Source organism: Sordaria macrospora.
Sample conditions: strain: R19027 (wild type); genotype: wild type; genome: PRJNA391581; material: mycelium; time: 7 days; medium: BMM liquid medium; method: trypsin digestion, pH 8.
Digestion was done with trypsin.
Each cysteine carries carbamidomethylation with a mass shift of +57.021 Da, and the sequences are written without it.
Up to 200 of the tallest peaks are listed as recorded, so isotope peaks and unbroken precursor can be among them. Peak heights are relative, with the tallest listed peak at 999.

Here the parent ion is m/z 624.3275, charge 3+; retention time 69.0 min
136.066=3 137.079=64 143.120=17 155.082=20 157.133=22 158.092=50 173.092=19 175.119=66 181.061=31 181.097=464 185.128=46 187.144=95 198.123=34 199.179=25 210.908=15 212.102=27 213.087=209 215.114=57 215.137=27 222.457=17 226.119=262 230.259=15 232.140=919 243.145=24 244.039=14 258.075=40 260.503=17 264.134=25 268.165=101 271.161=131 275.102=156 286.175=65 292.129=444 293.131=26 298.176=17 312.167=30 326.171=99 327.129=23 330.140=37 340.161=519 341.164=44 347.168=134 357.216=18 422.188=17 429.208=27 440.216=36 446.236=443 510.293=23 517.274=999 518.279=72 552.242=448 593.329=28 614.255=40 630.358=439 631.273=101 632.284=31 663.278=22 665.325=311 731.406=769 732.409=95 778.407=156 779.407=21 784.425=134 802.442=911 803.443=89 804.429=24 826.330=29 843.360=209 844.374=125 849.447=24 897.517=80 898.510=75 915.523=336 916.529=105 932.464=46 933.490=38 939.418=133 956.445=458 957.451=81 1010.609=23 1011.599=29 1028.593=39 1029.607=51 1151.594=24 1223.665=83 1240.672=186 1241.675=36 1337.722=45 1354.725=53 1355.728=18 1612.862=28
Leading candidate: YQPQNPDIIATLAVDGR 99%
Precursor mass error: +1.2 ppm
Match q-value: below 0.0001
From protein: Histone-binding protein RBBP4-like N-terminal domain-containing protein (SMACR_06531, A0A8S8ZW92)
Residues: 148-164
Neutral mass: 1869.961 Da
Order taken from the database: Y1-Q2, P3-N5, P6-D7
Peak assignments:
175.119 y1 +R
232.140 y2 +G
347.168 y3 +D
446.236 y4 +V
517.274 y5 +A
630.358 y6 +L
731.406 y7 +T
802.442 y8 +A
915.523 y9 +I
1240.672 y12 +PDI
292.129 b2 +YQ
631.273 b5 +PQN
843.360 b7 +PD
956.445 b8 +I
158.092 y1-NH3
215.114 y2-NH3
330.140 y3-NH3
429.208 y4-NH3
784.425 y8-H2O
897.517 y9-H2O
1010.609 y10-H2O
1223.665 y12-NH3
1337.722 y13-NH3
275.102 b2-NH3
614.255 b5-NH3
826.330 b7-NH3
939.418 b8-NH3
264.134 a2
155.082 internal-AT-H2O
157.133 internal-IA-CO
173.092 internal-AT
185.128 internal-IA
187.144 internal-TL-CO
198.123 internal-QP-CO
212.102 internal-NP
213.087 internal-PD
215.137 internal-TL
226.119 internal-QP
268.165 internal-IAT-H2O
286.175 internal-IAT
326.171 internal-PDI
327.129 internal-NPD
340.161 internal-PQN
440.216 internal-NPDI
510.293 internal-PDIIA
552.242 internal-PQNPD
665.325 internal-PQNPDI
293.131 b2 M+1
341.164 internal-PQN M+1
518.279 y5 M+1
732.409 y7 M+1
803.443 y8 M+1
916.529 y9 M+1
957.451 b8 M+1
1241.675 y12 M+1